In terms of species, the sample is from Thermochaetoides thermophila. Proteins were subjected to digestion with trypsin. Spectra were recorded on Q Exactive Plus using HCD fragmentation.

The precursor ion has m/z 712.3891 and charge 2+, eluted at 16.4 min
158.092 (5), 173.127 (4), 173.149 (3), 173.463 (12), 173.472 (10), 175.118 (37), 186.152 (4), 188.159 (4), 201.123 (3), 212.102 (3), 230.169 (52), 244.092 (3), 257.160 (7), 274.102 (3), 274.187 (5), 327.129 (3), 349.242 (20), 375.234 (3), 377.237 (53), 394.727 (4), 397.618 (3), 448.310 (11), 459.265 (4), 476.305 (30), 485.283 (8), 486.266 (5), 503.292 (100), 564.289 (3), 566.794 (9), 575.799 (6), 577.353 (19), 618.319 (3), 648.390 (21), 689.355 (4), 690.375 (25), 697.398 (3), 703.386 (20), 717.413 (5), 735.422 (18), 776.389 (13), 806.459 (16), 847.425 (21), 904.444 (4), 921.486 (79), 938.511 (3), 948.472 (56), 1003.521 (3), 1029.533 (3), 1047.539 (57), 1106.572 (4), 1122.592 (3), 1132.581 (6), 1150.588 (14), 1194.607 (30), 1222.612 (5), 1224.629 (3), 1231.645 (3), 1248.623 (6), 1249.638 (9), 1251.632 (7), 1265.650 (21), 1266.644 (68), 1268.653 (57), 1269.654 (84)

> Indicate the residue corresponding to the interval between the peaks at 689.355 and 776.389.
The two peaks differ by 87.034; this matches serine (S), residue mass 87.032.

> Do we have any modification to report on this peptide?
Yes, it bears a TMT 6/10/11-plex tag on the N-terminus.

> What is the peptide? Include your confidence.
(tmt)-FVTASADQTVR
Probability: 99%
Alternative assignments: none

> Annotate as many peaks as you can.
175.118 -> y1+, 274.187 -> y2+, 375.234 -> y3+, 503.292 -> y4+, 618.319 -> y5+, 689.355 -> y6+, 776.389 -> y7+, 847.425 -> y8+, 948.472 -> y9+, 1047.539 -> y10+, 377.237 -> b1+, 476.305 -> b2+, 577.353 -> b3+, 648.390 -> b4+, 735.422 -> b5+, 806.459 -> b6+, 921.486 -> b7+, 1150.588 -> b9+, 158.092 -> y1-NH3+, 257.160 -> y2-NH3+, 485.283 -> y4-H2O+, 486.266 -> y4-NH3+, 1029.533 -> y10-H2O+, 717.413 -> b5-H2O+, 1132.581 -> b9-H2O+, 1231.645 -> b10-H2O+, 349.242 -> a1+, 448.310 -> a2+, 1122.592 -> a9+, 703.386 -> prec-H2O++, 173.127 -> VT-CO internal, 201.123 -> VT internal, 244.092 -> DQ internal, 274.102 -> SAD internal, 230.169 -> tag ion

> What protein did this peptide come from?
Putative actin cortical patch component protein (CTHT_0046070, G0S9J1, Chaetomium thermophilum), residues 248 to 258.

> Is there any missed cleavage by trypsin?
No missed cleavages.

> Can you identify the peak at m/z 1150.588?
m/z 1150.588, ion b9+, the first 9 residues (FVTASADQT), charge 1+.

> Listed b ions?
b1, b2, b3, b4, b5, b6, b7 and b9.